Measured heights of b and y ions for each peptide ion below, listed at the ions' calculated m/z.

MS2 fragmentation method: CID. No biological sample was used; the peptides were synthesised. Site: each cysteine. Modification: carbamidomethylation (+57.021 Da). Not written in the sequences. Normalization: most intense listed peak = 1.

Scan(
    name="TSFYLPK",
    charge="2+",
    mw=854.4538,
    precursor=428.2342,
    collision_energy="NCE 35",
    masses=np.array([147.113, 189.087, 244.166, 334.194, 336.155, 357.250, 377.710, 499.219, 520.313, 612.303, 667.381, 709.356, 754.413]),
    heights=np.array([0.01, 0.28, 0.11, 0.09, 0.02, 0.06, 0.02, 0.02, 0.22, 0.05, 1.00, 0.01, 0.09]),
    ann=["y1", "b2", "y2", "y5++", "b3", "y3", "y6++", "b4", "y4", "b5", "y5", "b6", "y6"]
)

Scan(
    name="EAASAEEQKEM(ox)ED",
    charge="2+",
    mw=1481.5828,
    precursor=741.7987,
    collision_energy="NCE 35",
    masses=np.array([263.087, 272.124, 359.156, 410.123, 430.193, 527.206, 537.241, 539.165, 559.236, 562.724, 606.240, 610.759, 641.759, 667.260, 675.280, 677.277, 688.278, 795.319, 816.337, 924.362, 944.432, 1053.404, 1073.475, 1124.441, 1211.473, 1220.510, 1282.510]),
    heights=np.array([0.08, 0.03, 0.07, 0.21, 0.06, 0.02, 0.01, 0.11, 0.14, 0.03, 0.14, 0.25, 0.33, 0.63, 1.00, 0.04, 0.20, 0.30, 0.26, 0.47, 0.17, 0.47, 0.24, 0.20, 0.22, 0.38, 0.03]),
    ann=["y2", "b3", "b4", "y3", "b5", "y8++", "b10++", "y4", "b6", "y9++", "y10++", "b11++", "y11++", "y5", "b12++", "y12++", "b7", "y6", "b8", "y7", "b9", "y8", "b10", "y9", "y10", "b11", "y11"]
)

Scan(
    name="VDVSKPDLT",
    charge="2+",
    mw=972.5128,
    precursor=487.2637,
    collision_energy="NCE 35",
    masses=np.array([215.103, 233.150, 314.171, 371.193, 380.216, 401.203, 427.735, 437.729, 445.229, 529.298, 573.324, 660.356, 741.378, 759.425, 854.462, 874.452]),
    heights=np.array([0.49, 0.05, 0.22, 0.05, 0.24, 0.13, 0.24, 0.03, 0.18, 0.10, 0.18, 0.78, 0.10, 1.00, 0.36, 0.10]),
    ann=["b2", "y2", "b3", "b7++", "y7++", "b4", "b8++", "y8++", "y4", "b5", "y5", "y6", "b7", "y7", "b8", "y8"]
)

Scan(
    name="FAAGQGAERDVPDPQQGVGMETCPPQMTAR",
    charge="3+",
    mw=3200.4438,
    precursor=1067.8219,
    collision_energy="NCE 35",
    masses=np.array([347.171, 400.708, 475.230, 478.244, 551.767, 600.294, 606.303, 689.799, 703.356, 706.334, 732.331, 739.333, 767.844, 770.363, 800.408, 831.873, 834.392, 862.903, 888.432, 895.903, 912.437, 940.948, 944.429, 960.439, 1001.943, 1003.459, 1006.468, 1050.469, 1061.487, 1070.990, 1100.003, 1102.528, 1121.513, 1157.517, 1190.529, 1199.580, 1201.529, 1235.567, 1250.055, 1298.581, 1300.089, 1314.607, 1321.570, 1362.611, 1364.118, 1378.591, 1411.660, 1428.131, 1456.658, 1477.660, 1478.655, 1492.176, 1514.173, 1534.681, 1539.719, 1662.740, 1667.777, 1823.867]),
    heights=np.array([0.02, 0.04, 0.03, 0.04, 0.02, 0.02, 0.02, 0.03, 0.07, 0.01, 0.02, 0.02, 0.08, 0.05, 1.00, 0.10, 0.13, 0.16, 0.04, 0.03, 0.54, 0.06, 0.89, 0.24, 0.02, 0.12, 0.24, 0.88, 0.09, 0.01, 0.03, 0.80, 0.17, 0.03, 0.19, 0.02, 0.56, 0.05, 0.01, 0.03, 0.03, 0.47, 0.07, 0.05, 0.07, 0.46, 0.01, 0.09, 0.02, 0.04, 0.06, 0.04, 0.04, 0.09, 0.06, 0.01, 0.06, 0.03]),
    ann=["b4", "y7++", "b5", "y4", "b11++", "b12++", "y5", "y12++", "y6", "b14++", "b8", "y13++", "y14++", "b15++", "y7", "y15++", "b16++", "b17++", "b9", "y16++", "b18++", "b19++", "y17++", "y8", "y18++", "b10", "b20++", "y19++", "y9", "b21++", "y20++", "b11", "b22++", "y21++", "y10", "b12", "b23++", "y22++", "b24++", "b25++", "y23++", "b13", "y11", "b26++", "y25++", "y12", "b14", "b27++", "y27++", "y13", "b28++", "y28++", "b29++", "y14", "b15", "y15", "b16", "b18"]
)